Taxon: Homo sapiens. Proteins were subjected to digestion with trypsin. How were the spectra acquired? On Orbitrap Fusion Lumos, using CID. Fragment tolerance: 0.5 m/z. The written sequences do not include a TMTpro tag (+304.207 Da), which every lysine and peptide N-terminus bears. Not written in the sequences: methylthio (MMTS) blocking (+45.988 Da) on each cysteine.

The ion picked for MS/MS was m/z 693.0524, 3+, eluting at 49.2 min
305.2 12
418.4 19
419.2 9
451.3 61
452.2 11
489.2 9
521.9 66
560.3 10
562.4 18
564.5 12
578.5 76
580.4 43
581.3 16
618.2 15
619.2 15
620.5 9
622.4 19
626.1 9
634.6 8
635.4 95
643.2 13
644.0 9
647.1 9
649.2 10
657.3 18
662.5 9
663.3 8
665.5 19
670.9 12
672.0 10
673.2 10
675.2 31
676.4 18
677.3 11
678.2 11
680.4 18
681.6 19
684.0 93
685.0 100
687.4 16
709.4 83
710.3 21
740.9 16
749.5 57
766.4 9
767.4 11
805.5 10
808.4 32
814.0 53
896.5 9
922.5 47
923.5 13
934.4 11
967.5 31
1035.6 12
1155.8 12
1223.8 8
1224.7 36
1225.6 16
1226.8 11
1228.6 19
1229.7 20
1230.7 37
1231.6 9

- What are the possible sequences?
  1. EHLTEQINVEEK | near certain

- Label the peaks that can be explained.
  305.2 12 ?
418.4 19 ?
419.2 9 ?
451.3 61 y1
452.2 11 y1 isotope
489.2 9 ?
521.9 66 b6 2+
560.3 10 ?
562.4 18 y2-H2O
564.5 12 ?
578.5 76 b7 2+
580.4 43 y2
581.3 16 y2 isotope
618.2 15 ?
619.2 15 ?
620.5 9 ?
622.4 19 ?
626.1 9 ?
634.6 8 ?
635.4 95 b8 2+
643.2 13 ?
644.0 9 ?
647.1 9 y8 2+
649.2 10 ?
657.3 18 ?
662.5 9 ?
663.3 8 ?
665.5 19 ?
670.9 12 ?
672.0 10 ?
673.2 10 ?
675.2 31 ?
676.4 18 ?
677.3 11 ?
678.2 11 ?
680.4 18 ?
681.6 19 ?
684.0 93 ?
685.0 100 b9 2+
687.4 16 ?
709.4 83 y3
710.3 21 y3 isotope
740.9 16 ?
749.5 57 b10 2+
766.4 9 ?
767.4 11 b4-H2O
805.5 10 ?
808.4 32 y4
814.0 53 b11 2+
896.5 9 b5-H2O
922.5 47 y5
923.5 13 y5 isotope
934.4 11 ?
967.5 31 ?
1035.6 12 y6
1155.8 12 ?
1223.8 8 ?
1224.7 36 ?
1225.6 16 ?
1226.8 11 ?
1228.6 19 ?
1229.7 20 ?
1230.7 37 ?
1231.6 9 ?

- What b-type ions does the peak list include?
  b6, b7, b8, b9, b10 and b11.

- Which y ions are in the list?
  y1, y2, y3, y4, y5, y6 and y8.